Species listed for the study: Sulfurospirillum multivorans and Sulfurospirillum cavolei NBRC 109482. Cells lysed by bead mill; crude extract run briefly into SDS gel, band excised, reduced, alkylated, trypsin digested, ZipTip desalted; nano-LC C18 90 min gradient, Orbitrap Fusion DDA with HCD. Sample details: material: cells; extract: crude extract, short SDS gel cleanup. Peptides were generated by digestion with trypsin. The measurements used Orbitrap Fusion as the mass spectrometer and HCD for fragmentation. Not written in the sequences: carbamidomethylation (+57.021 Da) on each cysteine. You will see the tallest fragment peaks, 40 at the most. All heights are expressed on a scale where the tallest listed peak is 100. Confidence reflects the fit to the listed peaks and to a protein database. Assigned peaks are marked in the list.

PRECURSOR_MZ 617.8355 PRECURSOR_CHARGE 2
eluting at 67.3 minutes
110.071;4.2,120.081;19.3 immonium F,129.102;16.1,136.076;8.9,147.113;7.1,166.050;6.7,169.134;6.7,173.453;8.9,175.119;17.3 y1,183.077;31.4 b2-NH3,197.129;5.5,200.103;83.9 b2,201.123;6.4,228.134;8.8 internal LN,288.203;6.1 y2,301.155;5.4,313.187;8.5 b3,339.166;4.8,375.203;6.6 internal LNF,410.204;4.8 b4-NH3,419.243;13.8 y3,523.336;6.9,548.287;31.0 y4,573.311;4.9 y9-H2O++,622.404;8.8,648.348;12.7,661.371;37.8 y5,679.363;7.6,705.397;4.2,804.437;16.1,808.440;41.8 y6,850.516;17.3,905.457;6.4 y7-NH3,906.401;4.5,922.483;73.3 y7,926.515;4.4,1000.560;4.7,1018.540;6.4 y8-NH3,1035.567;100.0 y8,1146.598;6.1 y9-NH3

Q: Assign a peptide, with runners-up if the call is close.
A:
1) AQLNFIEMIR, firm, 99%